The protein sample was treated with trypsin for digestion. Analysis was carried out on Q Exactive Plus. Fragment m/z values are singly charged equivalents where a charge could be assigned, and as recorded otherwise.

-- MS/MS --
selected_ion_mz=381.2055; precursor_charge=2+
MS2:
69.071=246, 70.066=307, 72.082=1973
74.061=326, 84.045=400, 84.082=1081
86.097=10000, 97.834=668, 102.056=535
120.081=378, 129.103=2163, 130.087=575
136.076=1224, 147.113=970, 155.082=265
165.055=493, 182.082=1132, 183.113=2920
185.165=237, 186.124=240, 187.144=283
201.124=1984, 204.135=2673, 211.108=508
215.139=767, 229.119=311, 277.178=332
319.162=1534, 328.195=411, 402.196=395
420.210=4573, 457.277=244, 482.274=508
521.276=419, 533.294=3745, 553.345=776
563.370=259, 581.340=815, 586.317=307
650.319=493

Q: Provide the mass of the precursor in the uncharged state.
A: In daltons, 760.396, from (m/z − 1.00728) × 2.

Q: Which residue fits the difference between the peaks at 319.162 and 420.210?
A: Gap 101.048: threonine (T), residue mass 101.048.

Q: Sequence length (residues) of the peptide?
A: A total of 7 residues.

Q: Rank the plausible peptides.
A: EVITDGK
Certainty: almost certain, 98%

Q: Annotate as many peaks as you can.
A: L/I immonium (86.10), y4 (420.21), y5 (533.29), y2 (204.14), y1-H2O (129.10), a2 (201.12), V immonium (72.08), y3 (319.16), K-NH3 immonium (84.08), y1 (147.11), internal-IT (215.14), y1-NH3 (130.09), a1 (102.06), b2-H2O (211.11), E-H2O immonium (84.05), y4-H2O (402.20), T immonium (74.06), b2 (229.12), internal-IT-CO (187.14), y2-H2O (186.12)

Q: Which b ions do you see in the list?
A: b2.